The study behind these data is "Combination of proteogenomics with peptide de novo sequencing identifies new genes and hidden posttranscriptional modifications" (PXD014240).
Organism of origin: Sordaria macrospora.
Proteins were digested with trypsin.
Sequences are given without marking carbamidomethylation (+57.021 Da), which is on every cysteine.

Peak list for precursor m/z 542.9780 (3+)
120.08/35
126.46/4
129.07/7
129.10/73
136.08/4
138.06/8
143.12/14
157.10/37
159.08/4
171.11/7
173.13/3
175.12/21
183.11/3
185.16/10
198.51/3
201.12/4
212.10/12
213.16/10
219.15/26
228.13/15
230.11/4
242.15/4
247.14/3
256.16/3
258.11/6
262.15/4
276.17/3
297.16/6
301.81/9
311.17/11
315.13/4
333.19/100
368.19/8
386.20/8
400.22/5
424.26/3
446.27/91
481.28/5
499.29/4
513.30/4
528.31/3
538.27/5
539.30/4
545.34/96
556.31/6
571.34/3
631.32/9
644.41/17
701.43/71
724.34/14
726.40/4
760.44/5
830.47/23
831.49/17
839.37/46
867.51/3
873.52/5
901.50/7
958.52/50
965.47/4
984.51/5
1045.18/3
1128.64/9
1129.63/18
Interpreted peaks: y1 = 175.12; y2 = 276.17; y3 = 333.19; y4 = 446.27; y5 = 545.34; y6 = 644.41; y7 = 701.43; y8 = 830.47; y9 = 901.50; y10 = 958.52; y12 = 1128.64; b2 = 157.10; b3 = 228.13; b5 = 386.20; b6 = 499.29; b7 = 556.31; y5-NH3 = 528.31; b4-H2O = 297.16; b5-H2O = 368.19; b6-H2O = 481.28; a2 = 129.10; internal-GA = 129.07; internal-VA-CO = 143.12; internal-AS = 159.08; internal-VA = 171.11; internal-VL-CO = 185.16; internal-ASA-H2O = 212.10; internal-VL = 213.16; internal-ASA = 230.11; internal-ALG = 242.15; internal-GVV = 256.16; internal-GAE = 258.11; internal-GAEG = 315.13
Sequence: GVASALGLGAEGVVLGTR
Confidence in the match: 99%
Elemental formula: C70H123N21O23; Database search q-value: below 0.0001; From protein: Nitronate monooxygenase domain-containing protein (SMACR_06122, A0A8S8ZWE9); Neutral mass: 1625.912 Da